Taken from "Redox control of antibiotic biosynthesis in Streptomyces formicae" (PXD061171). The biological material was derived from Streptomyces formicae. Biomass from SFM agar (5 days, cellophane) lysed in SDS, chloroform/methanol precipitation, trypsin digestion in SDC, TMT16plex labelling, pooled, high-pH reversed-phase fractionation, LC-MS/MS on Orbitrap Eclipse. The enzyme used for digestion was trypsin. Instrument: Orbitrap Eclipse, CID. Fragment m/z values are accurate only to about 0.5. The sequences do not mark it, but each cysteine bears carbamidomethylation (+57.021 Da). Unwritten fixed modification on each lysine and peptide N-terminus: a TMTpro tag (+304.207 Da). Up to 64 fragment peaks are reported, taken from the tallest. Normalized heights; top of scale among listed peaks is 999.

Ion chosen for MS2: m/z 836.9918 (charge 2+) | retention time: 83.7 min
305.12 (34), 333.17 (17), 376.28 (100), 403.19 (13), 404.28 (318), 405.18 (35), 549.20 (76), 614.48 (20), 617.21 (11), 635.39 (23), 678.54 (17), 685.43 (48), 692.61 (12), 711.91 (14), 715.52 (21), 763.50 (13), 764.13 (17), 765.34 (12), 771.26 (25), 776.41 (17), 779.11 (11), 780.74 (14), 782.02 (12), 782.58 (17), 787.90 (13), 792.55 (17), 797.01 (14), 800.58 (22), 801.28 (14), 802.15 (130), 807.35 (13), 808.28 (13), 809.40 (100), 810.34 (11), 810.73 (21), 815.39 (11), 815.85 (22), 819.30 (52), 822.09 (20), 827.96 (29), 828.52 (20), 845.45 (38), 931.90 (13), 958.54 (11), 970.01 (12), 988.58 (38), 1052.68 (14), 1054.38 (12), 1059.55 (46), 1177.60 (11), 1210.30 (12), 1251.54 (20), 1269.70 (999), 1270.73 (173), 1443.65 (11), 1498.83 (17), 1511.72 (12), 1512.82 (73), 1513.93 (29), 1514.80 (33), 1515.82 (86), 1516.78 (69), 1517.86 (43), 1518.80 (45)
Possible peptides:
1) VPLTLCPLSNVR - 0.99
Chemical formula: C68[13C]7H130N18[15N]2O20S
Calculated mass: 1671.9667 Da
Intensity explained: 59%
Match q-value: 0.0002
Source protein: Adenine deaminase (KY5_2662c, A0A291Q7C1)
Precursor neutral mass: 1671.969 Da
Stretches of unproven order: P2-L3, P7-V11
Explained peaks:
305.12 34 n/a
333.17 17 n/a
376.28 100 a(1)
403.19 13 n/a
404.28 318 b(1)
405.18 35 b(1) isotope
549.20 76 n/a
614.48 20 n/a
617.21 11 n/a
635.39 23 y(11) 2+
678.54 17 n/a
685.43 48 y(6)
692.61 12 n/a
711.91 14 n/a
715.52 21 b(4)
763.50 13 n/a
764.13 17 n/a
765.34 12 n/a
771.26 25 n/a
776.41 17 n/a
779.11 11 n/a
780.74 14 n/a
782.02 12 n/a
782.58 17 n/a
787.90 13 n/a
792.55 17 n/a
797.01 14 n/a
800.58 22 a(5)
801.28 14 n/a
802.15 130 n/a
807.35 13 n/a
808.28 13 n/a
809.40 100 n/a
810.34 11 n/a
810.73 21 n/a
815.39 11 n/a
815.85 22 n/a
819.30 52 n/a
822.09 20 n/a
827.96 29 precursor-H2O 2+
828.52 20 n/a
845.45 38 y(7)
931.90 13 n/a
958.54 11 n/a
970.01 12 n/a
988.58 38 b(6)
1052.68 14 n/a
1054.38 12 n/a
1059.55 46 y(9)
1177.60 11 n/a
1210.30 12 n/a
1251.54 20 n/a
1269.70 999 y(11)
1270.73 173 y(11) isotope
1443.65 11 n/a
1498.83 17 b(11)
1511.72 12 n/a
1512.82 73 n/a
1513.93 29 n/a
1514.80 33 n/a
1515.82 86 n/a
1516.78 69 n/a
1517.86 43 n/a
1518.80 45 n/a